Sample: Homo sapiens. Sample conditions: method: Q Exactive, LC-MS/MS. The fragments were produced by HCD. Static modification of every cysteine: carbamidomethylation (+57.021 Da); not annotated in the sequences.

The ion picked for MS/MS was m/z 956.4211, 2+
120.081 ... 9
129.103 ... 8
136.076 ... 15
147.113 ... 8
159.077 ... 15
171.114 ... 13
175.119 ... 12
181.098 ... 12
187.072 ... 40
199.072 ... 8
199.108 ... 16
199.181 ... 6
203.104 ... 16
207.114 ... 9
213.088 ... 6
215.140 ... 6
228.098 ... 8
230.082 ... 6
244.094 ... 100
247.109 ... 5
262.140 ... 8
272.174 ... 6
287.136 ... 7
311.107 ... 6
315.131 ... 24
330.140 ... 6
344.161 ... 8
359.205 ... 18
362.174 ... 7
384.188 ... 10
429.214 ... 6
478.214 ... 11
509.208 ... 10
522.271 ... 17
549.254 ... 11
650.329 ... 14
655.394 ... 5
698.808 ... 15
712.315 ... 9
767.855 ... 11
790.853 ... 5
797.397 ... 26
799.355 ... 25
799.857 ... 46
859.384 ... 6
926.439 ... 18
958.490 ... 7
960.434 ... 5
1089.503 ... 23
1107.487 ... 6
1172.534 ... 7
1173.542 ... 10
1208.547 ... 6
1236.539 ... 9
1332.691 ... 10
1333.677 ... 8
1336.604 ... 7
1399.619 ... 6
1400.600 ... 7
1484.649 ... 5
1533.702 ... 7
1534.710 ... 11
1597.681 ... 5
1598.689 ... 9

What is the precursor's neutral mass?
1910.828 Da = 2 × (m/z − 1.00728).

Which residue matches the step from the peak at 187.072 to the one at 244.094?
The spacing of 57.022 matches glycine (G), whose residue mass is 57.021.

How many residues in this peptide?
It has 16 residues.

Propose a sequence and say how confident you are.
DAGAPTYM[Oxidation]YEFQYRPS
Match probability: 99%

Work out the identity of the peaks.
ion	m/z
Imm-F	120.081
Imm-Y	136.076
a2	159.077
PT-CO internal	171.114
PT-H2O internal	181.098
b2	187.072
PT internal	199.108
y2	203.104
b3	244.094
a4	287.136
YM[Oxidation] internal	311.107
b4	315.131
PTY-H2O internal	344.161
y3	359.205
PTY internal	362.174
PTYM[Oxidation] internal	509.208
y4	522.271
y5	650.329
y6	797.397
y12++	799.355
y12++ M+1	799.857
y7	926.439
y8	1089.503
y9-CH4SO	1172.534
y9-CH4SO M+1	1173.542
y9	1236.539
y12-CH4SO	1533.702
y12-CH4SO M+1	1534.710

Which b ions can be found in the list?
b2, b3 and b4.

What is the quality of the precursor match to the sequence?
Theoretical m/z 956.4145; mass error +6.9 ppm.